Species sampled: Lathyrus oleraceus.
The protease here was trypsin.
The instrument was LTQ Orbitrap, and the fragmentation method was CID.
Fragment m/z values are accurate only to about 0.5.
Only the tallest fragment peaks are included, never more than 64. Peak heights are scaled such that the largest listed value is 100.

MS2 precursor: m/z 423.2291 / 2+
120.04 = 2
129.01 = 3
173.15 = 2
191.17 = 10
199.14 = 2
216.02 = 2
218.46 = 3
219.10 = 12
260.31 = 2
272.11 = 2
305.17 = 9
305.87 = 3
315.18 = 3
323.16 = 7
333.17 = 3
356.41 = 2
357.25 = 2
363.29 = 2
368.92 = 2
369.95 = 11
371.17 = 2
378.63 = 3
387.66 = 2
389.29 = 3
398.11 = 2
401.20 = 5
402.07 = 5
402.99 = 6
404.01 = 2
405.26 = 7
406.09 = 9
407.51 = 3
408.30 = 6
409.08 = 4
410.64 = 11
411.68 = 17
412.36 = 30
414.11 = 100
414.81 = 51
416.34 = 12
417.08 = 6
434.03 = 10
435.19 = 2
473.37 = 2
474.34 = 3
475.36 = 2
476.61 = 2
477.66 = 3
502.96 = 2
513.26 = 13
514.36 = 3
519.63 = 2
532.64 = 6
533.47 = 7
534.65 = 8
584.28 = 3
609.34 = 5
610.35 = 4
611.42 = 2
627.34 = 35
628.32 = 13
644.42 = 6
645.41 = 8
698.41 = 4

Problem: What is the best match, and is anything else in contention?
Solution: FANTPPKA
Assignment confidence: secure

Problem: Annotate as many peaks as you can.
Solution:
412.36 → y4
513.26 → y5
627.34 → y6
698.41 → y7
219.10 → b2
333.17 → b3
628.32 → b6
609.34 → y6-H2O
417.08 → b4-NH3
191.17 → a2
305.17 → a3
414.11 → precursor-H2O++

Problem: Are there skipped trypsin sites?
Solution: 1, after K7.